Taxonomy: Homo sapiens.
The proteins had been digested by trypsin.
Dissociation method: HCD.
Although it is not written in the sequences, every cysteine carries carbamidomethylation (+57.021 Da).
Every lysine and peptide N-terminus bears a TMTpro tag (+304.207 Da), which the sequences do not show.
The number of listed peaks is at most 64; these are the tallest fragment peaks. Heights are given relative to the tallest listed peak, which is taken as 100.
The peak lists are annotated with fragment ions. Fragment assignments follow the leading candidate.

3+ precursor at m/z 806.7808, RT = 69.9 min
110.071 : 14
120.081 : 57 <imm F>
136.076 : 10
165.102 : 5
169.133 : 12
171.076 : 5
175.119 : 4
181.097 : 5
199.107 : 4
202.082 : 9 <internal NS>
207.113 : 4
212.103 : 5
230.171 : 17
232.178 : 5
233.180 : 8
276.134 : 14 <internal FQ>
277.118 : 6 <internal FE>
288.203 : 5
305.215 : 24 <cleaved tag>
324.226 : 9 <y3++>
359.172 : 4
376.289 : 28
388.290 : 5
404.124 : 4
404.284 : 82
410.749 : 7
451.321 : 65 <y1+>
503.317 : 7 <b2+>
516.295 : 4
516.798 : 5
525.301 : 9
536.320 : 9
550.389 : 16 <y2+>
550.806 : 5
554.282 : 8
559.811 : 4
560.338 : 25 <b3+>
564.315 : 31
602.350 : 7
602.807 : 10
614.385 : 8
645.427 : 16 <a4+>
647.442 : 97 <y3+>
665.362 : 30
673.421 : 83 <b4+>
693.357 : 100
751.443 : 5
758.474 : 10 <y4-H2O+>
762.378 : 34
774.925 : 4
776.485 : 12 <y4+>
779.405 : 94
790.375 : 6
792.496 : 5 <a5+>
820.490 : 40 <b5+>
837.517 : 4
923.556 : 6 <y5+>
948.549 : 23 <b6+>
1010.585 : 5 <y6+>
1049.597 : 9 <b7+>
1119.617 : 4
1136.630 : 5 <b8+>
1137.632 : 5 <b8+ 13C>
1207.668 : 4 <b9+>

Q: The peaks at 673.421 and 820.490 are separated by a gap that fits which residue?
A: They sit 147.069 apart, and that matches phenylalanine (F) (residue mass 147.068).

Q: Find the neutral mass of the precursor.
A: M = (m/z − 1.00728) × 3 = 2417.321 Da.

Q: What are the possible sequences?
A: PTGIFQTSANSSFEPVK
Confidence: 0.99

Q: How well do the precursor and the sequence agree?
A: Calc. m/z 806.7769, error +4.9 ppm.

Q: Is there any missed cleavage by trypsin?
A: None were missed.

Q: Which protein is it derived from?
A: Protein transport protein Sec16A (SEC16A, O15027), residues 599 to 615.